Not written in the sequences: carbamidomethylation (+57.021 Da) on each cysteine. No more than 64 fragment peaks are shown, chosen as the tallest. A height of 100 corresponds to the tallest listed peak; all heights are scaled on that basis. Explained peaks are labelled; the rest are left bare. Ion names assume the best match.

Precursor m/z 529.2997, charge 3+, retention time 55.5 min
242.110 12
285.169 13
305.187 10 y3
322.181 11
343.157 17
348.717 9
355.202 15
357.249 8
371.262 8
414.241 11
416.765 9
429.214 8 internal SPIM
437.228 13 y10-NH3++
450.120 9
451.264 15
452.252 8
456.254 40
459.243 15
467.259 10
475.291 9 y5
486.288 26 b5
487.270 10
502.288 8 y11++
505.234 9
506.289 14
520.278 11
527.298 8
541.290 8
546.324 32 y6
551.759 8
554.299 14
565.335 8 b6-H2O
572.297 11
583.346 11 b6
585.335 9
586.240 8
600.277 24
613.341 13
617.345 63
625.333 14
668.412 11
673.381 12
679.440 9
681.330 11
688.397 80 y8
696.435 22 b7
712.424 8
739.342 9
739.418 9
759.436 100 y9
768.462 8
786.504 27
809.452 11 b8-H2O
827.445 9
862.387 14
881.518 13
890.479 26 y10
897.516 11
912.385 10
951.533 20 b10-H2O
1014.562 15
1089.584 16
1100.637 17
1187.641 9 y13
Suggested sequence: TLLASPIMAAAAAVTGK [0.90]
Molecular formula: C70H124N18O21S
Intensity explained: 38%
Bond coverage: 9 of 16
Protein: 3-isopropylmalate dehydratase large subunit (leuC, A5FKC6)
Residues: 440-456
Species: Flavobacterium johnsoniae
Measured neutral mass: 1584.877 Da
Stretches of unproven order: T1-A4, A13-V14, T15-K17

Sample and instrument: The sample was prepared from Flavobacterium johnsoniae. The protease used was trypsin. For these measurements the instrument was timsTOF Pro.